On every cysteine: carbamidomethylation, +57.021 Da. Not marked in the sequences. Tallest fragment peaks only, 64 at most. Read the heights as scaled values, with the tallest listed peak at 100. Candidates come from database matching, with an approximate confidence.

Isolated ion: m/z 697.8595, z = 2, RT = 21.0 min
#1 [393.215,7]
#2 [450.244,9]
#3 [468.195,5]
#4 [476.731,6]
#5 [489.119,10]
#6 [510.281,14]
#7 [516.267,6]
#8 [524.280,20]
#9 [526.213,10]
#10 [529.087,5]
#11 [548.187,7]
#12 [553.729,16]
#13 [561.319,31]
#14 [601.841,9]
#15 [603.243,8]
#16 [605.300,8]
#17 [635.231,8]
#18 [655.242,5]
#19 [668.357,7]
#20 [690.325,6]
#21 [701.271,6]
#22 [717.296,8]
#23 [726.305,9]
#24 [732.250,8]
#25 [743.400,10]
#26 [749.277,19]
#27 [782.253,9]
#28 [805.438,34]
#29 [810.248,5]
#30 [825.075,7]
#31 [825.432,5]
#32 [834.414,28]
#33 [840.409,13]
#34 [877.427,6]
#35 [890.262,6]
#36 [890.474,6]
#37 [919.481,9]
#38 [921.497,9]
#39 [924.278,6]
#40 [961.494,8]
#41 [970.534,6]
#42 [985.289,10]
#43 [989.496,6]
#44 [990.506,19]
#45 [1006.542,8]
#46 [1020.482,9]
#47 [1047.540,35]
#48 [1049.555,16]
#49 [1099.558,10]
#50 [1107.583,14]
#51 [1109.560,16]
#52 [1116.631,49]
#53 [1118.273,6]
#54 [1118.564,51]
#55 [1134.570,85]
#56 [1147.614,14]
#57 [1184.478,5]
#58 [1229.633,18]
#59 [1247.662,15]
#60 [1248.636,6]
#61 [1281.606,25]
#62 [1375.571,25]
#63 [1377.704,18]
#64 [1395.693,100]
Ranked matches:
1) IYQRPFGGQSLE: 99%
Mods: none | Error: +3.9 ppm | Backbone bonds with an ion: 8 of 11 | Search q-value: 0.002 | Termini: one end was not made by the enzyme | Residues whose order the peaks leave open: I1-Y2, P5-F6
Matched peaks: 524.280 [b9^2], 561.319 [b4], 805.438 [b6], 834.414 [y8], 919.481 [b8], 990.506 [y9], 1047.540 [b9], 1118.564 [y10], 1134.570 [b10], 1229.633 [b11-H2O], 1247.662 [b11]

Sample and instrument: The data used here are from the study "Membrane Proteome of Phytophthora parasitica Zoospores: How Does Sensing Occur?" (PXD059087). Species sampled: Phytophthora nicotianae. Sample details: material: zoospore flagella membrane fraction; time: zoospore stage; medium: V8 liquid medium, then 2% water agar for 7 days, zoospores released in water; extract: membrane-enriched (Mem-PER), SDS-PAGE gel band in-gel tryptic digest. Peptides were produced with trypsin as the protease. Instrument used: timsTOF Pro.